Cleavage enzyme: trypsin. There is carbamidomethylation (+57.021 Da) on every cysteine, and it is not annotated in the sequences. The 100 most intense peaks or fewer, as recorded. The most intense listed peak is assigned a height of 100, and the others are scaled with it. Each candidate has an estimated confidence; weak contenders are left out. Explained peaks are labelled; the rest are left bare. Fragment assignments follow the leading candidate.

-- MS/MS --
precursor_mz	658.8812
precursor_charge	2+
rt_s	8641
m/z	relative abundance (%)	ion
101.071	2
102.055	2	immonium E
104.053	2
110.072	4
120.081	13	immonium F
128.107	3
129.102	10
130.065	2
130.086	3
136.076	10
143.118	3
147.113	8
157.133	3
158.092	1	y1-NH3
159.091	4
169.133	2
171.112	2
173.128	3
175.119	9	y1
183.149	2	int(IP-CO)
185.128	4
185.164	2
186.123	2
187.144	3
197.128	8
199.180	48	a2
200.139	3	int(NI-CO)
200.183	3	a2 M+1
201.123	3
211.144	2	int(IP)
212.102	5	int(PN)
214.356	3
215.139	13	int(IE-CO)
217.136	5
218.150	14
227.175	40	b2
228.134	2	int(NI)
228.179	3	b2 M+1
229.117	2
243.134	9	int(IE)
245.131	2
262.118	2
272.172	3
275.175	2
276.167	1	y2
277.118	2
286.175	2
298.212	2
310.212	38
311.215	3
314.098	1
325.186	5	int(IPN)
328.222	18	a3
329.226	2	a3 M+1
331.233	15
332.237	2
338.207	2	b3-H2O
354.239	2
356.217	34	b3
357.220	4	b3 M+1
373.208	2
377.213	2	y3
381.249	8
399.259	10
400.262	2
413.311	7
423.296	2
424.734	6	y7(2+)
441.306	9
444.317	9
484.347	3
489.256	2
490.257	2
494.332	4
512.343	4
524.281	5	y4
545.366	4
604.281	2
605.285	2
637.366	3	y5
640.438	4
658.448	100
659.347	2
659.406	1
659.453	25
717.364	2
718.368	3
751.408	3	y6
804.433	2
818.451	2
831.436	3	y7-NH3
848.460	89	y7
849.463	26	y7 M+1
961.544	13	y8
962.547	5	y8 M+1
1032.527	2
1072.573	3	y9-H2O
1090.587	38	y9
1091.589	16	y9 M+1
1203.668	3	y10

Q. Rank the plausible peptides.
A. IIEIPNIFTTR (confidence 99%)

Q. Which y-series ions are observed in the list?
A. y1, y2, y3, y4, y5, y6, y7, y8, y9 and y10.

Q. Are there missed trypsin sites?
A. There are none.

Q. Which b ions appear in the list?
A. b2 and b3.

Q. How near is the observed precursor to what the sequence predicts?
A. The calculated m/z is 658.8823, so the error is -1.6 ppm.